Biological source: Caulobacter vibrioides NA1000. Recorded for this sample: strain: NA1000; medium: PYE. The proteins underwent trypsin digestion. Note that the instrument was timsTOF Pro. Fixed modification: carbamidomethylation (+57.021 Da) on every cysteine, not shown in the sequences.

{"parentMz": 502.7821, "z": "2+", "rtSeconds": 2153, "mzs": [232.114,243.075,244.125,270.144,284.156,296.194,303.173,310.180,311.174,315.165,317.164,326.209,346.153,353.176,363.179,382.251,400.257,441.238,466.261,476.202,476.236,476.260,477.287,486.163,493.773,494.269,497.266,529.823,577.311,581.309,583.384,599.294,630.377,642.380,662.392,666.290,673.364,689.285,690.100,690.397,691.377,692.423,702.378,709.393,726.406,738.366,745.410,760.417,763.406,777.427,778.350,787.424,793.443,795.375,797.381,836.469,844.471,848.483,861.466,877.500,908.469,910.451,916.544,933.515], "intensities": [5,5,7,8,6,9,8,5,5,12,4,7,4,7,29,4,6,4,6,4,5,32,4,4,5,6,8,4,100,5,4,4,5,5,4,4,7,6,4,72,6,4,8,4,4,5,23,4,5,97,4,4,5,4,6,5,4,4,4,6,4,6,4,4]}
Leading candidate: AGVSLTLMGR
Confidence: 99%
PTMs: none
Chemical formula: C42H77N13O13S
Matched intensity: 57%
Bonds covered: 6 of 9
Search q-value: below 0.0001
Neutral mass: 1003.550 Da
Identified fragments:
577.311 y5
777.427 y7
690.397 y6
476.260 y4
363.179 y3
315.165 b4
673.364 y6-NH3
494.269 p-NH3++
493.773 p-H2O++
642.380 b7
933.515 y9
346.153 y3-NH3